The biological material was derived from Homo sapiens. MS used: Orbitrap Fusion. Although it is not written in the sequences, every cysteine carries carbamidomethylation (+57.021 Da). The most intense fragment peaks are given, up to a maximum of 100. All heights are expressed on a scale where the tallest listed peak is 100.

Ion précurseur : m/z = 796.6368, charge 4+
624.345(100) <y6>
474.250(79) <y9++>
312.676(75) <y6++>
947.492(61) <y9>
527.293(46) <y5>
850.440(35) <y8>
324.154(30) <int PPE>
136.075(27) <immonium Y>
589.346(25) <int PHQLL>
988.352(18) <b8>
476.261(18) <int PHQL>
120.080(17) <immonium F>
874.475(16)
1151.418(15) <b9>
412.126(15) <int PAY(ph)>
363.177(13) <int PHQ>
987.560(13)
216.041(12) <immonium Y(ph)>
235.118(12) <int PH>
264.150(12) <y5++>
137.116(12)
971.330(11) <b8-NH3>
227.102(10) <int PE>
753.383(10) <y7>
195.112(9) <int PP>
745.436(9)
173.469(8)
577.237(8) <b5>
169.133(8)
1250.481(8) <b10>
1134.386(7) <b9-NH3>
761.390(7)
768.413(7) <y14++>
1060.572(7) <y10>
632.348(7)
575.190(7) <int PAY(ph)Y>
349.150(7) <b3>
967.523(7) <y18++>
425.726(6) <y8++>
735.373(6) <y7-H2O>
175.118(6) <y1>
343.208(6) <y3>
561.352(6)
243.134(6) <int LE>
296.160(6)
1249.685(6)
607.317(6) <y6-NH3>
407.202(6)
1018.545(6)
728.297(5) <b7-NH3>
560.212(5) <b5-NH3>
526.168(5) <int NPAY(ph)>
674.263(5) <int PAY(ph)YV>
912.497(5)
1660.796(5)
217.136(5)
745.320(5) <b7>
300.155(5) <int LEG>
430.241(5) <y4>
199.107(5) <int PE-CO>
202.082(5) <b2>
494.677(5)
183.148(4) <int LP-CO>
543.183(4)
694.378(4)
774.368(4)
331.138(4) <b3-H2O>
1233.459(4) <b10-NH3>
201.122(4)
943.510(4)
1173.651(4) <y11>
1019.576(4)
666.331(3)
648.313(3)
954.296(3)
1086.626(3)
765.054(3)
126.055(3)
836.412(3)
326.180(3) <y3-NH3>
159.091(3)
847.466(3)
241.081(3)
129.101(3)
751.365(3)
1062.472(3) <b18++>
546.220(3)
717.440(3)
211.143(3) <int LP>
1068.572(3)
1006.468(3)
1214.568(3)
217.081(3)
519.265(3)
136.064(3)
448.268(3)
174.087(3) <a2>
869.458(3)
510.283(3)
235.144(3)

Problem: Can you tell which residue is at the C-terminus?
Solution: Arginine (R).

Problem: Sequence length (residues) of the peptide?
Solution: 28 residues in total.

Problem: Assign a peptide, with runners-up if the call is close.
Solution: NSFNNPAY(ph)YVLEGVPHQLLPPEPPSPAR
Confidence: 98%

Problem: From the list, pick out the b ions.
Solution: b2, b3, b5, b7, b8, b9, b10 and b18.

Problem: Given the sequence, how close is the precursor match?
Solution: With a calculated m/z of 796.6379, the error comes to -1.4 ppm.

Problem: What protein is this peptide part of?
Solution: Phosphatidylinositol 3,4,5-trisphosphate 5-phosphatase 2 (INPPL1, O15357), residues 979 to 1006.

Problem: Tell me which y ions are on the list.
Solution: y1, y3, y4, y5, y6, y7, y8, y9, y10, y11, y14 and y18.